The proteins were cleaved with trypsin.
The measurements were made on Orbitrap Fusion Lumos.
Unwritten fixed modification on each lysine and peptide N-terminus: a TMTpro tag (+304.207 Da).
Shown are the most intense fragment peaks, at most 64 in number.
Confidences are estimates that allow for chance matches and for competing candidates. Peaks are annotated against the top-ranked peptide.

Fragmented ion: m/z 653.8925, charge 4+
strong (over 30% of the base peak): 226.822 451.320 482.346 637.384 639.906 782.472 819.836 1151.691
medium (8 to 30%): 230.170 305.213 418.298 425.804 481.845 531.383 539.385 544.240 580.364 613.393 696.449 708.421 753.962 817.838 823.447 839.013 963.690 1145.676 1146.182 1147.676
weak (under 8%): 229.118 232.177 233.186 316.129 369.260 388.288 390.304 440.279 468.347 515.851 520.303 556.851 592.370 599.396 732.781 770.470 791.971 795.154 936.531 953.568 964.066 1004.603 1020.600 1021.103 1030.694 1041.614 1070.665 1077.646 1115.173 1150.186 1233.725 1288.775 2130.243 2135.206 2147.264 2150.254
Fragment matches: 451.320 -> y1 | 580.364 -> y2 | 637.384 -> y3 | 708.421 -> y4 | 823.447 -> y5 | 936.531 -> y6 | 369.260 -> b1^2 | 425.804 -> b2^2 | 963.690 -> b3 | 482.346 -> b3^2 | 639.906 -> b5^2 | 696.449 -> b6^2 | 753.962 -> b7^2 | 782.472 -> b8^2 | 839.013 -> b9^2 | 229.118 -> internal ID | 316.129 -> internal PW[+31.9898] | 544.240 -> internal PW[+31.9898]ID | 305.213 -> tag ion
Assignment: KLLPW[+31.9898]IDGLLDAGEK
Match probability: 0.90
Molecular formula: C102[13C]21H201N21[15N]6O33 | Mass error: +0.1 ppm | Explained intensity: 54% | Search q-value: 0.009 | Precursor neutral mass: 2611.541 Da | Order taken from the database: P4-W5